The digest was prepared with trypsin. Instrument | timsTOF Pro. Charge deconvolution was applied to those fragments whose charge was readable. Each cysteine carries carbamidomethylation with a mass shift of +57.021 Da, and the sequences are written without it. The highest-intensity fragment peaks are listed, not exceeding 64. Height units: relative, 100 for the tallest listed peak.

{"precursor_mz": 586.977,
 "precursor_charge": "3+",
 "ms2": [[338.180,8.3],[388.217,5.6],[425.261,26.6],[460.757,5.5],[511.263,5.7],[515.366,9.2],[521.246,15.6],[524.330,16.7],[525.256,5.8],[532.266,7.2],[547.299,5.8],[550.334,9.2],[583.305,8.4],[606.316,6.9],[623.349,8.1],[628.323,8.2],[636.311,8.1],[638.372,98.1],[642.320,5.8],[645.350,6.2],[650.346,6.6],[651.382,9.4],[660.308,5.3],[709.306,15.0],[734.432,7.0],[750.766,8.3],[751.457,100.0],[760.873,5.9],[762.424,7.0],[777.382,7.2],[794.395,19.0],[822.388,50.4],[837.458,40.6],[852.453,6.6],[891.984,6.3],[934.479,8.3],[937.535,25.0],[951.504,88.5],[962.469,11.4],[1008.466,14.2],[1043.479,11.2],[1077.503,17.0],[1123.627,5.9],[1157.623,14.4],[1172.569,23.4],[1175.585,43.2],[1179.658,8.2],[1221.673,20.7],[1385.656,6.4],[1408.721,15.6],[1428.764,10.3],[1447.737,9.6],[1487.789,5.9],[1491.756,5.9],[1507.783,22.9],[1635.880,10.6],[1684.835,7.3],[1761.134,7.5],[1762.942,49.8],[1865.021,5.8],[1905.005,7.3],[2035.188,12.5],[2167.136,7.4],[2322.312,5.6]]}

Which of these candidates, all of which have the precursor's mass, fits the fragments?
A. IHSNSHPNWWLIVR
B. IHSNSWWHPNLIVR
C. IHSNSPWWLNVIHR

Selected: C, IHSNSPWWLNVIHR.

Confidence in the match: confident
Peaks accounted for: 338.180 (b3), 425.261 (y3), 460.757 (y7-NH3^2), 521.246 (b5-H2O), 524.330 (y4), 583.305 (internal PWWL), 636.311 (b6), 638.372 (y5), 645.350 (y10-H2O^2), 734.432 (y6-NH3), 751.457 (y6), 794.395 (a7), 822.388 (b7), 937.535 (y7), 1008.466 (b8), 1447.737 (b12), 1491.756 (y12-NH3)